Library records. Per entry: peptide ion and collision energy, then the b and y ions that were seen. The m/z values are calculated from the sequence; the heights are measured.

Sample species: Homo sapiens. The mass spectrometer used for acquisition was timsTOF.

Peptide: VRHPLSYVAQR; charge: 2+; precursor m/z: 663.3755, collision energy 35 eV
> 256.177 <81.20> = b2
> 393.236 <71.83> = b3
> 636.346 <43.63> = y5
> 723.378 <100.00> = y6
> 836.462 <32.23> = y7
> 853.468 <53.71> = b7
> 933.515 <40.26> = y8
> 952.536 <22.14> = b8
> 1023.573 <20.80> = b9
> 1070.574 <34.89> = y9
> 1151.632 <24.16> = b10

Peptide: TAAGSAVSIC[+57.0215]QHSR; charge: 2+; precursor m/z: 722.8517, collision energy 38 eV
> 262.151 <45.34> = y2
> 301.151 <54.00> = b4
> 388.183 <14.66> = b5
> 399.210 <22.00> = y3
> 459.220 <59.33> = b6
> 527.268 <34.67> = y4
> 558.288 <62.65> = b7
> 687.299 <66.65> = y5
> 800.383 <58.64> = y6
> 887.415 <100.00> = y7
> 986.484 <22.67> = y8
> 1057.521 <46.66> = y9
> 1144.553 <32.67> = y10
> 1183.552 <48.66> = b12
> 1201.574 <21.34> = y11
> 1272.611 <30.00> = y12

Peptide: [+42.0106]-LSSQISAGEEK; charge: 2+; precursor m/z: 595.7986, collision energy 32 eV
> 458.225 <71.19> = b4
> 462.219 <43.99> = y4
> 533.257 <41.60> = y5
> 620.289 <52.78> = y6
> 729.378 <75.20> = b7
> 733.373 <36.79> = y7
> 786.399 <78.42> = b8
> 861.431 <33.59> = y8
> 915.442 <46.41> = b9
> 948.463 <23.21> = y9
> 1035.495 <100.00> = y10

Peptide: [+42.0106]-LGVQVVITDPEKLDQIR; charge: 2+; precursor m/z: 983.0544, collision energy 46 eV
> 416.262 <42.70> = y3
> 440.250 <100.00> = b4
> 531.289 <41.09> = y4
> 539.319 <29.20> = b5
> 638.387 <24.33> = b6
> 644.373 <45.41> = y5
> 751.471 <25.42> = b7
> 772.468 <66.50> = y6
> 967.546 <25.95> = b9
> 998.563 <31.35> = y8
> 1113.590 <20.00> = y9
> 1214.638 <29.20> = y10

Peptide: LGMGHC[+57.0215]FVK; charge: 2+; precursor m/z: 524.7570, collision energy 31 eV
> 393.250 <56.40> = y3
> 496.234 <51.27> = b5
> 553.280 <100.00> = y4
> 656.264 <39.31> = b6
> 690.339 <73.49> = y5
> 747.361 <71.78> = y6
> 803.333 <25.63> = b7
> 878.401 <32.47> = y7
> 902.401 <55.57> = b8
> 935.423 <61.52> = y8

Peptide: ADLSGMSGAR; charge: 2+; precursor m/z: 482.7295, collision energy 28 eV
> 300.155 <15.26> = b3
> 303.178 <16.91> = y3
> 387.187 <11.44> = b4
> 390.210 <13.29> = y4
> 444.209 <7.32> = b5
> 521.250 <13.50> = y5
> 578.271 <69.48> = y6
> 665.304 <100.00> = y7
> 778.388 <27.51> = y8
> 893.415 <7.01> = y9

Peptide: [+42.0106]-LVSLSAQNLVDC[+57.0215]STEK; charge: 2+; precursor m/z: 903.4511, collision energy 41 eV
> 255.170 <30.44> = b2
> 342.202 <100.00> = b3
> 377.203 <20.29> = y3
> 455.286 <93.46> = b4
> 464.235 <42.04> = y4
> 542.318 <57.23> = b5
> 613.356 <63.77> = b6
> 624.266 <25.37> = y5
> 739.293 <39.84> = y6
> 741.414 <47.09> = b7
> 838.361 <33.33> = y7
> 855.457 <62.30> = b8
> 951.445 <42.75> = y8
> 968.541 <65.23> = b9
> 1065.488 <57.96> = y9
> 1067.609 <44.21> = b10
> 1182.636 <69.58> = b11
> 1193.547 <37.67> = y10
> 1264.584 <79.00> = y11
> 1351.616 <33.33> = y12
> 1464.700 <55.81> = y13
> 1551.732 <31.88> = y14

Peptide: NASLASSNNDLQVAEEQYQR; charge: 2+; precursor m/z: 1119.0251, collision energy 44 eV
> 386.203 <44.73> = b4
> 457.241 <100.00> = b5
> 466.241 <67.48> = y3
> 544.273 <25.20> = b6
> 594.299 <51.22> = y4
> 723.342 <52.05> = y5
> 745.348 <40.65> = b8
> 852.385 <26.83> = y6
> 923.422 <67.48> = y7
> 974.417 <39.84> = b10
> 1022.490 <37.40> = y8
> 1087.501 <40.65> = b11
> 1150.549 <25.20> = y9
> 1215.560 <23.57> = b12
> 1263.633 <38.21> = y10
> 1314.628 <39.01> = b13
> 1492.703 <44.73> = y12
> 1514.708 <22.77> = b15

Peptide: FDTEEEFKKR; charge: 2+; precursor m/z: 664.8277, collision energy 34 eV
> 263.103 <56.59> = b2
> 303.214 <100.00> = y2
> 364.150 <83.98> = b3
> 431.309 <81.15> = y3
> 578.377 <53.76> = y4
> 707.420 <52.83> = y5
> 751.278 <55.66> = b6
> 836.462 <66.02> = y6
> 965.505 <57.57> = y7
> 1066.553 <41.50> = y8
> 1154.536 <80.18> = b9
> 1181.580 <96.24> = y9

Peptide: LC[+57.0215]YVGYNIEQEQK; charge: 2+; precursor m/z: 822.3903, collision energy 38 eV
> 274.122 <43.90> = b2
> 275.171 <9.56> = y2
> 404.214 <14.62> = y3
> 437.185 <100.00> = b3
> 532.273 <31.84> = y4
> 536.254 <69.82> = b4
> 593.275 <18.29> = b5
> 661.315 <43.24> = y5
> 756.339 <6.73> = b6
> 774.399 <21.78> = y6
> 870.381 <4.99> = b7
> 888.442 <43.65> = y7
> 983.466 <10.56> = b8
> 1051.505 <23.36> = y8
> 1108.527 <94.78> = y9
> 1112.508 <6.15> = b9
> 1207.595 <29.25> = y10
> 1240.567 <5.57> = b10
> 1369.609 <10.47> = b11
> 1370.659 <11.47> = y11
> 1497.668 <4.99> = b12
> 1530.689 <4.49> = y12

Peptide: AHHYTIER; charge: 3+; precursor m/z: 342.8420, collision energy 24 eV
> 209.103 <92.09> = b2
> 304.162 <53.96> = y2
> 341.182 <60.45> = y5^2
> 346.162 <100.00> = b3
> 417.246 <24.46> = y3
> 509.226 <28.05> = b4
> 518.293 <69.04> = y4
> 681.357 <57.57> = y5
> 818.416 <36.69> = y6

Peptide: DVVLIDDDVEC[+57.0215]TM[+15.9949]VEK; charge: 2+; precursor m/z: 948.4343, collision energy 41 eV
> 314.171 <100.00> = b3
> 427.255 <45.04> = b4
> 655.366 <45.95> = b6
> 783.338 <85.60> = y6
> 885.420 <36.04> = b8
> 912.380 <41.43> = y7
> 1011.449 <67.58> = y8
> 1356.529 <45.04> = y11
> 1469.613 <78.37> = y12